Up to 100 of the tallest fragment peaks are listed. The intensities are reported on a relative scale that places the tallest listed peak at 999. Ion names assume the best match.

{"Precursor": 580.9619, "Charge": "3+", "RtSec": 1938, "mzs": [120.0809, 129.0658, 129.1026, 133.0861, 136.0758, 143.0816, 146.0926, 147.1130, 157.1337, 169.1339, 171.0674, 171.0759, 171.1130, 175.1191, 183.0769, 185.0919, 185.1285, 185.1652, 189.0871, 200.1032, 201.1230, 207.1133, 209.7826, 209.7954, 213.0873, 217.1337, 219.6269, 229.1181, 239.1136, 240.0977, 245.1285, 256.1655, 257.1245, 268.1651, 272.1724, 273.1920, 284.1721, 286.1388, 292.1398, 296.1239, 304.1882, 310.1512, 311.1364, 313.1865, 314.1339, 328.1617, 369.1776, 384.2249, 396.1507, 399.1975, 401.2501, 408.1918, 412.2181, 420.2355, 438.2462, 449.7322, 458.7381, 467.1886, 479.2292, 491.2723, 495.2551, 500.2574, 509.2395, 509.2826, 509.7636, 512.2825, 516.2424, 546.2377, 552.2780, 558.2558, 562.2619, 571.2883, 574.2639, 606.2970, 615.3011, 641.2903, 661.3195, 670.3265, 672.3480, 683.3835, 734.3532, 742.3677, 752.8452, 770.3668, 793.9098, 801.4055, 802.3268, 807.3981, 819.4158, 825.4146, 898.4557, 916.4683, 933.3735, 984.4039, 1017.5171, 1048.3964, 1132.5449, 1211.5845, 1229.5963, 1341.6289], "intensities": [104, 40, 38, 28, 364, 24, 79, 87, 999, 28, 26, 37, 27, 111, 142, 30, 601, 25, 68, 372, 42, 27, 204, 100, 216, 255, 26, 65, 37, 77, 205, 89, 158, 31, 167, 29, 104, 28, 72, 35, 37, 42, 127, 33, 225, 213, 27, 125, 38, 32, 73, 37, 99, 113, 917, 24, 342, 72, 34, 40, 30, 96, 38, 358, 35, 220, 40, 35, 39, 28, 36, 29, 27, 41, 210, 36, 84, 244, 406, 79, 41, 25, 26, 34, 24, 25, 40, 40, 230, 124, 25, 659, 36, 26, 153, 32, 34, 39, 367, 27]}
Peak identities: y1 +K 147.11, y2 +H 284.17, y4 +PG 438.25, y4(2+) 219.63, y5 +A 509.28, y6 +Y 672.35, y7 +F 819.42, y8 +P 916.47, y8(2+) 458.74, y9 +T 1017.52, y10 +D 1132.54, y11 +P 1229.60, y11(2+) 615.30, b2 +AL 185.13, b3 +A 256.17, b4 +Q 384.22, b5 +Q 512.28, b8 +PDT 825.41, y1-18 129.10, y4-18 420.24, y6-17(2+) 328.16, y9-18(2+) 500.26, y11-18 1211.58, y11-18(2+) 606.30, y12-18(2+) 670.33, y13-18(2+) 734.35, y14-17(2+) 770.37, b5-17 495.26, b8-18 807.40, a2 157.13, int. PD-28 185.09, int. AQ 200.10, int. PD 213.09, int. PF-28 217.13, int. PF 245.13, int. QQ 257.12, int. PGH 292.14, int. PDT-18 296.12, int. LAQ 313.19, int. PDT 314.13, int. PFY 408.19, int. PFYA 479.23, int. TPFY 509.24, int. PDTPF 558.26, imm(F) 120.08, imm(Y) 136.08
Proposed sequence: ALAQQPDTPFYAPGHK
Certainty: 99%
Theoretical neutral mass: 1739.8631 Da; Precursor mass error: +0.4 ppm; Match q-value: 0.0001; Species: Synechocystis sp.; Neutral mass: 1739.864 Da

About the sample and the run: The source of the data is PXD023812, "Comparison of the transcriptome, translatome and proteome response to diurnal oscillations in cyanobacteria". The sample comes from Synechocystis sp. PCC 6803 substr. GT-I. Recorded for this sample: strain: PCC 6803 substrain GT-I; material: cells; medium: BG-11; setting: turbidostat photobioreactor, artificial day-night light regime, 7% CO2. The peptides result from digestion with trypsin. Instrument: Q Exactive HF (fragmentation by HCD).